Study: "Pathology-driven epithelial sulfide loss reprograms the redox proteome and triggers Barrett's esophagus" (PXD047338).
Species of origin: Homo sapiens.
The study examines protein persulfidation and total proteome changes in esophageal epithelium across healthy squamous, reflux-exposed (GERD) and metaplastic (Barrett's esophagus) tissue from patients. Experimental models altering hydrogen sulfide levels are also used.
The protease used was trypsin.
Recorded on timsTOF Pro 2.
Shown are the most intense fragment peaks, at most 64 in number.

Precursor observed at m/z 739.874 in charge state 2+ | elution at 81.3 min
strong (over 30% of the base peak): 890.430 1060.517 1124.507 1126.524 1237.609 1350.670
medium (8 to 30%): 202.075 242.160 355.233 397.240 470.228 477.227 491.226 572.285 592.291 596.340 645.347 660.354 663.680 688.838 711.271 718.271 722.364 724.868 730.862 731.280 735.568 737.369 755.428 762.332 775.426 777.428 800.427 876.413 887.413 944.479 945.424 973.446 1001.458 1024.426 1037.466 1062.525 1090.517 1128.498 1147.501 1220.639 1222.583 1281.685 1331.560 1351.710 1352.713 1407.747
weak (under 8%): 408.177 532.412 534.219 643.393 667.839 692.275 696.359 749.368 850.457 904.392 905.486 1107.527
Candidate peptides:
1. GALLSM(ox)DALDLTDK | probable, 90%
Calculated mass: 1477.7334 Da
Cleavages seen: 6 of 13
From protein: Apoptosis-associated speck-like protein containing a CARD (PYCARD, Q9ULZ3)
Protein's organism: Homo sapiens
Annotation: 775.426: y7; 890.430: y8; 1037.466: y9; 1124.507: y10; 1237.609: y11; 1350.670: y12; 355.233: b4; 730.862: precursor-H2O++